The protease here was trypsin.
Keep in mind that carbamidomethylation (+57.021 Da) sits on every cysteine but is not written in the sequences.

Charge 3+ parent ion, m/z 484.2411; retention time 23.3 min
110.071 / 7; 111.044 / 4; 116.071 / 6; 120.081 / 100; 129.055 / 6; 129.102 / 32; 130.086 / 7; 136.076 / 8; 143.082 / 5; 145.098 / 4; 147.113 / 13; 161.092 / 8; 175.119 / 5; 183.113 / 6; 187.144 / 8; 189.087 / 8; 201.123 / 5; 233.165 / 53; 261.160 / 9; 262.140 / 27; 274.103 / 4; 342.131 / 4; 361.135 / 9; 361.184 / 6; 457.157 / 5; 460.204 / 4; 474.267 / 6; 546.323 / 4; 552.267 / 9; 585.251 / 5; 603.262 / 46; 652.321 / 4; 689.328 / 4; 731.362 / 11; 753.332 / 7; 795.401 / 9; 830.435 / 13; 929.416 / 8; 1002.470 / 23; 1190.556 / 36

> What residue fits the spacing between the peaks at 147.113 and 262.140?
Gap of 115.027 observed, consistent with residue mass 115.027 for aspartate (D).

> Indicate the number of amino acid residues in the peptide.
A total of 13 residues.

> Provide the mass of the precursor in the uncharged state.
Take the m/z, subtract 1.00728, multiply what remains by 3, and you get 1449.701 Da.

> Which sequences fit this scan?
FLSTGDVKPEDDK
Confidence: firm

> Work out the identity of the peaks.
imm F at 120.081 | y1-H2O+ at 129.102 | y1-NH3+ at 130.086 | y1+ at 147.113 | int. LS-H2O at 183.113 | y3++ at 189.087 | int. LS at 201.123 | a2+ at 233.165 | b2+ at 261.160 | y2+ at 262.140 | int. TGD at 274.103 | int. PED at 342.131 | int. STGD at 361.135 | int. PEDD at 457.157 | y10++ at 552.267 | y5-H2O+ at 585.251 | y5+ at 603.262 | y12++ at 652.321 | y6+ at 731.362 | y7+ at 830.435 | y9+ at 1002.470 | y11+ at 1190.556

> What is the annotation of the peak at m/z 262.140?
m/z 262.140 is due to y2+, that is, the last 2 residues (DK), charge 1+.